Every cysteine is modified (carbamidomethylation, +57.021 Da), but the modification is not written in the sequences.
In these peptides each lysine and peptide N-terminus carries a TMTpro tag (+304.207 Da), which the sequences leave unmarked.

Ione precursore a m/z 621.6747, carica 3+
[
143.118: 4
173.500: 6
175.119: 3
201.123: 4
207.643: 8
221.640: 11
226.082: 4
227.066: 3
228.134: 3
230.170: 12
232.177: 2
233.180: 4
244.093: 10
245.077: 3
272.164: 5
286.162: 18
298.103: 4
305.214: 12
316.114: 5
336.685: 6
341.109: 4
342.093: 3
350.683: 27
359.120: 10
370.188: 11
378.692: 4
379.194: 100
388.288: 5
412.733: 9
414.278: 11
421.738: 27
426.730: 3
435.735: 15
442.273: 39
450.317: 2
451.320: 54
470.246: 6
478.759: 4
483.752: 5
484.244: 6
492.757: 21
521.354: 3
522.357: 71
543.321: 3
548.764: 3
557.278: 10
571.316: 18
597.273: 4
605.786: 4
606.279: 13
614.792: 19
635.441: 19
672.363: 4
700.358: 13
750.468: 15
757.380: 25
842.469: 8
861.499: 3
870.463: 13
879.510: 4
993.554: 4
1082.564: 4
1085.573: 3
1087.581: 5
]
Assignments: 451.320 [y1]; 522.357 [y2]; 635.441 [y3]; 750.468 [y4]; 879.510 [y5]; 993.554 [y6]; 442.273 [b1]; 221.640 [b1^2]; 571.316 [b2]; 286.162 [b2^2]; 700.358 [b3]; 350.683 [b3^2]; 757.380 [b4]; 379.194 [b4^2]; 870.463 [b5]; 435.735 [b5^2]; 492.757 [b6^2]; 557.278 [b7^2]; 614.792 [b8^2]; 861.499 [y5-H2O]; 370.188 [b4-H2O^2]; 426.730 [b5-H2O^2]; 483.752 [b6-H2O^2]; 484.244 [b6-NH3^2]; 548.764 [b7-NH3^2]; 605.786 [b8-H2O^2]; 606.279 [b8-NH3^2]; 414.278 [a1]; 543.321 [a2]; 672.363 [a3]; 842.469 [a5]; 226.082 [internal NE-H2O]; 227.066 [internal ED-H2O]; 228.134 [internal LN]; 244.093 [internal NE]; 245.077 [internal ED]; 298.103 [internal EEG-H2O]; 316.114 [internal EEG]; 341.109 [internal NED-H2O]; 359.120 [internal NED]; 305.214 [tag ion]
Sequences that fit: {"HEEGLNEDLAK": "near certain"}
PTMs: only the fixed ones
Chemical formula: C68[13C]14H133N17[15N]4O27
Calculated monoisotopic mass: 1862.0031 Da
Mass error: -0.4 ppm
Intensity explained: 83%
Cleavages seen: 10 of 10
Protein's organism: Rattus norvegicus
Observed mass: 1862.002 Da
Order not shown by the fragments: none

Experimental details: The sample was obtained from Rattus norvegicus. The sample: material: whole brain. The protease here was trypsin. Run on Orbitrap Fusion, fragmented with HCD.